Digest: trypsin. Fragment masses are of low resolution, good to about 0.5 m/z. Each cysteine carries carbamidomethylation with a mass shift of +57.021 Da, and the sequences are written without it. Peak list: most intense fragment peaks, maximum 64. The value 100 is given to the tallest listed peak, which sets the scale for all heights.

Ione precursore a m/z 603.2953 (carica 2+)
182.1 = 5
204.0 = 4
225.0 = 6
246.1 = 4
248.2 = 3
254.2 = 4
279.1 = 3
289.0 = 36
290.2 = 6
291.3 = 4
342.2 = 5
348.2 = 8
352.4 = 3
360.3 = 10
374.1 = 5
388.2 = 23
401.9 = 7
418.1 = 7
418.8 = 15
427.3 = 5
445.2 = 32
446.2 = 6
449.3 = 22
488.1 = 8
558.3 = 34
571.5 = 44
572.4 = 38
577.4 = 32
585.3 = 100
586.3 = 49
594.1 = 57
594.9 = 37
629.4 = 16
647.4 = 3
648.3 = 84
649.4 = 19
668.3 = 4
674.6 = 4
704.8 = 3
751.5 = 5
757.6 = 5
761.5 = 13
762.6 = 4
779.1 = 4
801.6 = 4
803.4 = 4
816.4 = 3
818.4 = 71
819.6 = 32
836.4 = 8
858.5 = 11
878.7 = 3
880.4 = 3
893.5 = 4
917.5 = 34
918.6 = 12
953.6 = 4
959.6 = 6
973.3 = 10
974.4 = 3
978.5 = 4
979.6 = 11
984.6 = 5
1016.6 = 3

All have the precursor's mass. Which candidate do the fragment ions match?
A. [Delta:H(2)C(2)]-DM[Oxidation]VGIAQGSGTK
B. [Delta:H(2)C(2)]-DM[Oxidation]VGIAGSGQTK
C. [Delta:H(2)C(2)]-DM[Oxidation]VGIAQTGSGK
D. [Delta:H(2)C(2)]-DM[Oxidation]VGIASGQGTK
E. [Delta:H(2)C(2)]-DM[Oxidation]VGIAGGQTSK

Answer: C, [Delta:H(2)C(2)]-DM[Oxidation]VGIAQTGSGK.

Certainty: fairly confident, 85%
Labelled peaks: y_2 at 204.0 | y_4 at 348.2 | y_5 at 449.3 | y_6 at 577.4 | y_7 at 648.3 | y_8 at 761.5 | y_9 at 818.4 | y_10 at 917.5 | b_3 at 388.2 | b_4 at 445.2 | b_5 at 558.3 | b_6 at 629.4 | b_8 at 858.5 | b_4-18 at 427.3 | b_10-18 at 984.6 | a_3 at 360.3 | b_2 or y_6^2+ at 289.0 | precursor-18^2+ at 594.1 | b_4 13C at 446.2 | y_7 13C at 649.4 | y_8 13C at 762.6 | y_9 13C at 819.6 | y_10 13C at 918.6